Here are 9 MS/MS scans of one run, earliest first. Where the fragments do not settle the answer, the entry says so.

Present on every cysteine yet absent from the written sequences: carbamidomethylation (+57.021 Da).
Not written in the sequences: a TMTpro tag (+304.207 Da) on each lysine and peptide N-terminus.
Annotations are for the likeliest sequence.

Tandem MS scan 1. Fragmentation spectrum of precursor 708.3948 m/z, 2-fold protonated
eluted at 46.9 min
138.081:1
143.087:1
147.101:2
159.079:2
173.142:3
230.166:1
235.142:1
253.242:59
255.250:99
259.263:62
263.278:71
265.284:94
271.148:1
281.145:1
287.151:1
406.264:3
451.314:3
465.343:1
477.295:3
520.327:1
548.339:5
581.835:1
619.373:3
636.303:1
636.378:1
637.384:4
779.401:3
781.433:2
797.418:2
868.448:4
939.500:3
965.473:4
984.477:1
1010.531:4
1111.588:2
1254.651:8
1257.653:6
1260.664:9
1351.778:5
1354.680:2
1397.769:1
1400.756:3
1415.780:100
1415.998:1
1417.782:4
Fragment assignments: 451.314 [y1], 637.384 [y3], 797.418 [y4], 868.448 [y5], 939.500 [y6], 1010.531 [y7], 406.264 [b1], 477.295 [b2], 548.339 [b3], 619.373 [b4], 779.401 [b5], 965.473 [b7], 1415.780 [p]
Possible peptides:
#1 TAAACGEK (prob. 90%)

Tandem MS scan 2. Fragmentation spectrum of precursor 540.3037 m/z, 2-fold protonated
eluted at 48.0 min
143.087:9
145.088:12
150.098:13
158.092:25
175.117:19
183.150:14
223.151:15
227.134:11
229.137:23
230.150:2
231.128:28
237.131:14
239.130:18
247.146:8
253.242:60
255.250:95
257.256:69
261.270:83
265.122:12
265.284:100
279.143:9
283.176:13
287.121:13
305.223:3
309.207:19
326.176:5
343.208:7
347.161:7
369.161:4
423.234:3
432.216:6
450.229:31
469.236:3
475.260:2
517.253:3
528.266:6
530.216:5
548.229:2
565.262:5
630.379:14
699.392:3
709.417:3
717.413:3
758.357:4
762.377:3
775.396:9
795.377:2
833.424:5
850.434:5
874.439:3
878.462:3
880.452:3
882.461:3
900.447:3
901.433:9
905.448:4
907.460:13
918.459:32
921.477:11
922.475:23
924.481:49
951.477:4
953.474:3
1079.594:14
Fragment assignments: 175.117 [y1], 450.229 [y4], 565.262 [y5], 630.379 [b3], 717.413 [b4], 158.092 [y1-NH3], 432.216 [y4-H2O], 548.229 [y5-NH3], 699.392 [b4-H2O]
Possible peptides:
#1 PLDSTSR (prob. 55%)
#2 none of these (prob. 45%)

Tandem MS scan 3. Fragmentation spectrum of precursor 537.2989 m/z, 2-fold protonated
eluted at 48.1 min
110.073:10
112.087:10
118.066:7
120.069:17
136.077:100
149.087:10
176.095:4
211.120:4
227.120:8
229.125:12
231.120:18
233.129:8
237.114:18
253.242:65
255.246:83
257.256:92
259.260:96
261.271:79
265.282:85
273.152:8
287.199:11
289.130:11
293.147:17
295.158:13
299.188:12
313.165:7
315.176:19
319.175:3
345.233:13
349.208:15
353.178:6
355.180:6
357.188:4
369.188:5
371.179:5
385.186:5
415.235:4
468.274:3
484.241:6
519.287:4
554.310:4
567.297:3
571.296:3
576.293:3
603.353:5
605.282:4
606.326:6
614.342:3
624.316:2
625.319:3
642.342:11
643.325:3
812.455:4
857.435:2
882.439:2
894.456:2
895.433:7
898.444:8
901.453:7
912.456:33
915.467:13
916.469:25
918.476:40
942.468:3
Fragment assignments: 319.175 [y3], 519.287 [y5], 606.326 [y6], 468.274 [b1], 642.342 [b3], 812.455 [b5], 415.235 [y4-NH3], 614.342 [a3], 112.087 [imm. R-NH3], 136.077 [imm. Y]
Possible peptides:
#1 YSSIGSR (prob. 60%)
#2 none of these (prob. 40%)

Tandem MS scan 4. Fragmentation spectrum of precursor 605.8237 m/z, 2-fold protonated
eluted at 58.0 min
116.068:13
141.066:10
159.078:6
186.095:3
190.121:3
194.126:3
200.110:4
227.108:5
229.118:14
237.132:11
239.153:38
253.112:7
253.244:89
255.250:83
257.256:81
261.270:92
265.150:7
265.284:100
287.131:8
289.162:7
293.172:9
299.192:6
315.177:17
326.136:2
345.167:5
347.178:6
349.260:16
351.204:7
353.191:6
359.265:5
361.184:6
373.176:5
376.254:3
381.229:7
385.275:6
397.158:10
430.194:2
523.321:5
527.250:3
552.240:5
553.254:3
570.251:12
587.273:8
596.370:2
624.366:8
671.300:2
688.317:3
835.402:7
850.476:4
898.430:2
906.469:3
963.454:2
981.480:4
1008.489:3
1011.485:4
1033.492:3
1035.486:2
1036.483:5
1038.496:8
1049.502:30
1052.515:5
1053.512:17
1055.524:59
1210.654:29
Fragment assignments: 361.184 [y3], 587.273 [y5], 688.317 [y6], 835.402 [y7], 376.254 [b1], 523.321 [b2], 624.366 [b3], 850.476 [b5], 287.131 [y2-NH3], 570.251 [y5-NH3], 671.300 [y6-NH3], 596.370 [a3]
Possible peptides:
#1 AFTPEGER (prob. 45%)
#2 none of these (prob. 55%)

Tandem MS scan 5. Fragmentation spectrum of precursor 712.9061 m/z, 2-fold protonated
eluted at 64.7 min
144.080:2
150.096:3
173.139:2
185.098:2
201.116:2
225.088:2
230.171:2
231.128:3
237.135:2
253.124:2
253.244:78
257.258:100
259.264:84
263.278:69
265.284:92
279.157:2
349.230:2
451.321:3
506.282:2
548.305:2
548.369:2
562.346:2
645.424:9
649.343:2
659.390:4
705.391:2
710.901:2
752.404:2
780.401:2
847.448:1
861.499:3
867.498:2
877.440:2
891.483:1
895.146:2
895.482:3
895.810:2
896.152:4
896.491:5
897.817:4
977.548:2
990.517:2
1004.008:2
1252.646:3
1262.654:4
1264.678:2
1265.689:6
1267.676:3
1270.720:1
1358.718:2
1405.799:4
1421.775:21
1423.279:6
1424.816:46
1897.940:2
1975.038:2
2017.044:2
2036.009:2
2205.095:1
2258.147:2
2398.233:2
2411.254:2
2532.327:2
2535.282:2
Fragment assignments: 451.321 [y1], 548.369 [y2], 645.424 [y3], 548.305 [b2], 649.343 [b3], 780.401 [b4], 877.440 [b5]
Possible peptides:
#1 QDTMPPK (prob. 35%)
#2 none of these (prob. 65%)

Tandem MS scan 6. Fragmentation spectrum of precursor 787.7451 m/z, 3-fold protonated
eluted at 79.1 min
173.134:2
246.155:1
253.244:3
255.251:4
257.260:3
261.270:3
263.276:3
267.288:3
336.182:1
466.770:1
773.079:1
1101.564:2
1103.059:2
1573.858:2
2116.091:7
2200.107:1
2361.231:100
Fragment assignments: 246.155 [y2], 336.182 [y6++], 2116.091 [b19], 2361.231 [p]
Possible peptides:
#1 AGEGLVTVTPTTGSDGRPDAR (prob. 60%)
#2 none of these (prob. 40%)

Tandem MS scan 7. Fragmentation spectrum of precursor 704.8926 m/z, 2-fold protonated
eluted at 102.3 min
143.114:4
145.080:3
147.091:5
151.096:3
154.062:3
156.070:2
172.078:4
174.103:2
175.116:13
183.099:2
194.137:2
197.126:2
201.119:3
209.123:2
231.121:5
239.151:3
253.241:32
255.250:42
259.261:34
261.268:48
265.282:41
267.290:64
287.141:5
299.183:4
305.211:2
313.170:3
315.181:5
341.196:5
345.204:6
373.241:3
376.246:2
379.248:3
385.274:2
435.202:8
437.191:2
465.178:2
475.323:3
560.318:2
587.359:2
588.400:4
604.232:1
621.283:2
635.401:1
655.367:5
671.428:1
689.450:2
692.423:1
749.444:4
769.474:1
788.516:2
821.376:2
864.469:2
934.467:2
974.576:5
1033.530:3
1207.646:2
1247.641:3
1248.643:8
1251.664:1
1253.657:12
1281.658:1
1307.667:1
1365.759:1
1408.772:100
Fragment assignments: 175.116 [y1], 435.202 [y3], 821.376 [y7], 934.467 [y8], 1033.530 [y9], 376.246 [b1], 475.323 [b2], 588.400 [b3], 689.450 [b4], 788.516 [b5], 974.576 [b7], 604.232 [y5-NH3], 671.428 [b4-H2O], 1408.772 [p], 305.211 [whole tag]
Possible peptides:
#1 AVLTVADMER (prob. 85%)
#2 none of these (prob. 15%)

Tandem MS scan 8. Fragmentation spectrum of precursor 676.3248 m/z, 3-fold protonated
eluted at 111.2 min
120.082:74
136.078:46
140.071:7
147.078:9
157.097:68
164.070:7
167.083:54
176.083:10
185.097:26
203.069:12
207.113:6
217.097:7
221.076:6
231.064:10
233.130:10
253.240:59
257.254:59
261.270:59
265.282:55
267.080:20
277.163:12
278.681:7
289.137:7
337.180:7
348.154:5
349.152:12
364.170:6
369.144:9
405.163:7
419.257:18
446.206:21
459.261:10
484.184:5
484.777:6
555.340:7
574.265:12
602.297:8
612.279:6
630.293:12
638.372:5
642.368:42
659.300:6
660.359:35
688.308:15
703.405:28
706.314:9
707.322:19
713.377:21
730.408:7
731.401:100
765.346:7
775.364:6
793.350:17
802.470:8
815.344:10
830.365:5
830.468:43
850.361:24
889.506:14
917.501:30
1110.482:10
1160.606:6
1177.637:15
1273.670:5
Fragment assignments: 221.076 [y2], 405.163 [y4], 850.361 [y8], 1110.482 [y10], 419.257 [b2], 660.359 [b5], 731.401 [b6], 830.468 [b7], 917.501 [b8], 1177.637 [b10], 203.069 [y2-H2O], 713.377 [b6-H2O], 703.405 [a6], 802.470 [a7], 889.506 [a8], 348.154 [SPY internal], 349.152 [SFN internal], 446.206 [PSFN internal], 630.293 [PSFNPS internal], 120.082 [imm. F], 136.078 [imm. Y]
Possible peptides:
#1 GGPGSAVSPYPSFNPSSD (prob. 85%)
#2 none of these (prob. 15%)

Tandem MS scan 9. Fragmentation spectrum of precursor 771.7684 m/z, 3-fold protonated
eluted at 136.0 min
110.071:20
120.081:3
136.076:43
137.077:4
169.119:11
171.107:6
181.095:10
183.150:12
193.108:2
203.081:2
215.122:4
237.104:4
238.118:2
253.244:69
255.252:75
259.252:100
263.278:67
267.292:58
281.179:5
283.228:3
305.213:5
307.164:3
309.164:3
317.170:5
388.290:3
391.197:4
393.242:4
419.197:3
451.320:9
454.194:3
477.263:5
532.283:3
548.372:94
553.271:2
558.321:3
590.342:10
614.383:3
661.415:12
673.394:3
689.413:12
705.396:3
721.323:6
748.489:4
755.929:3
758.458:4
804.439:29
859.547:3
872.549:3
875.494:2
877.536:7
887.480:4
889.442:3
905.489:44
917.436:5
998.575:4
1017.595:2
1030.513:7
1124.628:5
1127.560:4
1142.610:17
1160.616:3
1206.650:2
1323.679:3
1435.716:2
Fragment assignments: 451.320 [y1], 548.372 [y2], 748.489 [y4], 877.536 [y5], 477.263 [b2], 590.342 [b3], 689.413 [b4], 804.439 [b5], 905.489 [b6], 1160.616 [b9], 1323.679 [b10], 887.480 [b6-H2O], 1142.610 [b9-H2O], 136.076 [imm. Y], 305.213 [whole tag]
Possible peptides:
#1 DGLVDTPTGYIESLPK (prob. 99%)

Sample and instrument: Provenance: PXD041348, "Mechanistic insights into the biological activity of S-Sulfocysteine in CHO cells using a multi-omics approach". Source species: Cricetulus griseus. Sample details: run type: fraction series; strain: CHO-K1 GS; material: cells; extract: tryptic peptides, high pH reversed-phase fraction; fraction: fraction 2. The peptides come from proteins digested with trypsin. Measurements were performed with timsTOF Pro as the instrument.